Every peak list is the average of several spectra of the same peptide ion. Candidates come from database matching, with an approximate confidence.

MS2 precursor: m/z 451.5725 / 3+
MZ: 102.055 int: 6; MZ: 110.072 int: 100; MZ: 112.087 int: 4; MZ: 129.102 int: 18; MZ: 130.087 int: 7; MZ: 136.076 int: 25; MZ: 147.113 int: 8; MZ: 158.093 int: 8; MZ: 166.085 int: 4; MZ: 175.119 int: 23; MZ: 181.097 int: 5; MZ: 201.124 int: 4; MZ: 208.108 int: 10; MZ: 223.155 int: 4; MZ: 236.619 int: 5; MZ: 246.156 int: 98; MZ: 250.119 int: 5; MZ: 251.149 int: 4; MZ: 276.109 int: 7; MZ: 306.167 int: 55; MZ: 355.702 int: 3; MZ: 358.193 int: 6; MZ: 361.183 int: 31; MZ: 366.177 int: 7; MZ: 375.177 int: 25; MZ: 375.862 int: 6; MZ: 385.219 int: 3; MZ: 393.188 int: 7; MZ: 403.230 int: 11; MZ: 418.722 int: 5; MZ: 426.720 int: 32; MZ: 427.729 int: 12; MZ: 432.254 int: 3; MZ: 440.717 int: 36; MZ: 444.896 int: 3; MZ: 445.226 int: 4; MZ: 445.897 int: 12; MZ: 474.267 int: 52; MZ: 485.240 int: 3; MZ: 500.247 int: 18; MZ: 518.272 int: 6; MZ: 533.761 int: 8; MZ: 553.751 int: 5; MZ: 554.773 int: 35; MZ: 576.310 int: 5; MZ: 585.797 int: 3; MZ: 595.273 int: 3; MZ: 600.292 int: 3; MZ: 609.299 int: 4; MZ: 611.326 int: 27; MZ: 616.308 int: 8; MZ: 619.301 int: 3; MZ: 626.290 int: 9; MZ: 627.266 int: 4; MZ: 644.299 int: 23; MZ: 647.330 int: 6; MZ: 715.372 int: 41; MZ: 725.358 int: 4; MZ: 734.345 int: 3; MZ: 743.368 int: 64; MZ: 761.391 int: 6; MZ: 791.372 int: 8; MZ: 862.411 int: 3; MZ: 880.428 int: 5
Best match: VERNGSVHIDAR, 99%
Modified residues: none | Formula: C55H93N21O19 | Calculated monoisotopic mass: 1351.6957 Da | Explained intensity: 50% | Cleavages seen: 8 of 11 | Protein: UDP-N-acetylglucosamine 1-carboxyvinyltransferase (murA, P0A749) | Location: 64-75 | Taxon: Escherichia coli
Labelled peaks: 175.119 y1 | 246.156 y2 | 361.183 y3 | 181.097 y3^2 | 474.267 y4 | 611.326 y5 | 306.167 y5^2 | 355.702 y6^2 | 427.729 y8^2 | 385.219 b3 | 158.093 y1-NH3 | 418.722 y8-H2O^2 | 626.290 b6-NH3 | 725.358 b7-NH3 | 862.411 b8-NH3 | 201.124 a2 | 445.897 precursor-NH3^3 | 223.155 internal HI-CO | 251.149 internal HI | 366.177 internal HID | 102.055 Imm-E | 110.072 Imm-H | 112.087 Imm-R-NH3

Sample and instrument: The material is from Escherichia coli. MS/MS fragmentation: HCD.